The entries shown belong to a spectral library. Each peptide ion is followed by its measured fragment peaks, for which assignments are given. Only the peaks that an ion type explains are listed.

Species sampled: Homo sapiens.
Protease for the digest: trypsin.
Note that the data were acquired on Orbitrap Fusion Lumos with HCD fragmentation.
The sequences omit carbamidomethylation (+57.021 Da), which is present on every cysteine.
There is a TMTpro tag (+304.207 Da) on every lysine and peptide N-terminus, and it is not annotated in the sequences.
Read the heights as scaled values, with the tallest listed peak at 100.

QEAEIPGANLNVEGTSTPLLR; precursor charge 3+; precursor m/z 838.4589
1638.882 | 11% y_16
1413.769 | 8% y_13
1186.641 | 29% y_11
1100.588 | 8% b_8
1072.599 | 23% y_10
973.531 | 55% y_9
875.479 | 100% b_5
847.484 | 9% a_5
844.488 | 37% y_8
762.396 | 93% b_4
734.401 | 8% a_4
686.419 | 13% y_6
633.353 | 13% b_3
567.289 | 12% int PGANLN
562.316 | 11% b_2
498.340 | 14% y_4
453.246 | 15% int PGANL
433.274 | 7% b_1
340.161 | 23% int PGAN
226.118 | 9% int PGA
175.119 | 8% y_1
Est. probability: 99%

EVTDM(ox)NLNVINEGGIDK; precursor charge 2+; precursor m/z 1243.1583
1386.765 | 20% b_10-CH4SO iso1
1385.754 | 13% b_10-CH4SO
1363.753 | 21% y_10 iso1
1362.758 | 13% y_10
1336.671 | 30% b_9
1272.677 | 20% b_9-CH4SO
1238.609 | 20% b_8 iso1
1237.606 | 16% b_8
1173.605 | 27% b_8-CH4SO
1149.643 | 46% y_8
1059.566 | 14% b_7-CH4SO
1036.557 | 46% y_7
793.474 | 67% y_5
749.400 | 58% b_4
736.453 | 23% y_4
634.373 | 20% b_3
566.348 | 42% y_2
533.325 | 46% b_2
451.321 | 100% y_1
434.257 | 37% b_1
305.214 | 34% tag ion
Est. probability: 99%

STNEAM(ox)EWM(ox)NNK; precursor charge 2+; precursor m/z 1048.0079
1580.701 | 5% b_11-CH4SO
1466.654 | 5% b_10-CH4SO
1352.612 | 7% b_9-CH4SO
1295.638 | 8% y_8-CH4SO
1288.609 | 6% y_7
1269.575 | 9% b_8
1241.581 | 8% a_8
1224.601 | 8% y_7-CH4SO
1205.577 | 9% b_8-CH4SO
1141.564 | 4% y_6
1083.496 | 16% b_7
1077.566 | 7% y_6-CH4SO
1039.498 | 4% prec-NH3^2
1019.497 | 18% b_7-CH4SO
1016.010 | 100% prec-CH4SO^2
1012.521 | 10% y_5
954.453 | 8% b_6
948.521 | 12% y_5-CH4SO
890.455 | 10% b_6-CH4SO
826.443 | 9% y_4
807.418 | 21% b_5
779.423 | 4% a_5
762.444 | 16% y_4-CH4SO
736.381 | 23% b_4
708.385 | 6% a_4
679.407 | 18% y_3
607.339 | 10% b_3
565.364 | 14% y_2
493.295 | 6% b_2
451.321 | 20% y_1
392.247 | 13% b_1
305.215 | 14% tag ion
Est. probability: 99%